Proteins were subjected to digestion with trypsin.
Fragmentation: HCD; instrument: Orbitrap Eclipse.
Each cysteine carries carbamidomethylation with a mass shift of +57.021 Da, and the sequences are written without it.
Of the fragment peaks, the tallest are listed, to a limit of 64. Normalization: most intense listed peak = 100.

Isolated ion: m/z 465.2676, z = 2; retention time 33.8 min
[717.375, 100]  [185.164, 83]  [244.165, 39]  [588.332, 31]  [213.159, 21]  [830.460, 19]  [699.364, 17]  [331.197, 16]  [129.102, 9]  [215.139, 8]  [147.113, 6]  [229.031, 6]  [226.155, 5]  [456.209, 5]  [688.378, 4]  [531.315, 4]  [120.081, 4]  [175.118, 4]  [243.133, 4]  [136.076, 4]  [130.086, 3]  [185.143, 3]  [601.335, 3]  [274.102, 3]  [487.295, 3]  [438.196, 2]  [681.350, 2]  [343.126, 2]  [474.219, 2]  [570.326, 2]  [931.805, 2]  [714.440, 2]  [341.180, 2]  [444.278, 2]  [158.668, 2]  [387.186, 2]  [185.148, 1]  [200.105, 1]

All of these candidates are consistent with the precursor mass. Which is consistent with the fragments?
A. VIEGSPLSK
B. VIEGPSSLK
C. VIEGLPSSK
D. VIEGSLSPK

D

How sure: 0.99
Annotation:
| m/z | ion |
|---|---|
| 129.102 | y1-H2O |
| 130.086 | y1-NH3 |
| 147.113 | y1 |
| 185.164 | a2 |
| 213.159 | b2 |
| 215.139 | internal-IE-CO |
| 226.155 | y2-H2O |
| 243.133 | internal-IE |
| 244.165 | y2 |
| 274.102 | internal-EGS |
| 331.197 | y3 |
| 387.186 | internal-IEGS |
| 444.278 | y4 |
| 531.315 | y5 |
| 570.326 | y6-H2O |
| 588.332 | y6 |
| 699.364 | y7-H2O |
| 717.375 | y7 |
| 830.460 | y8 |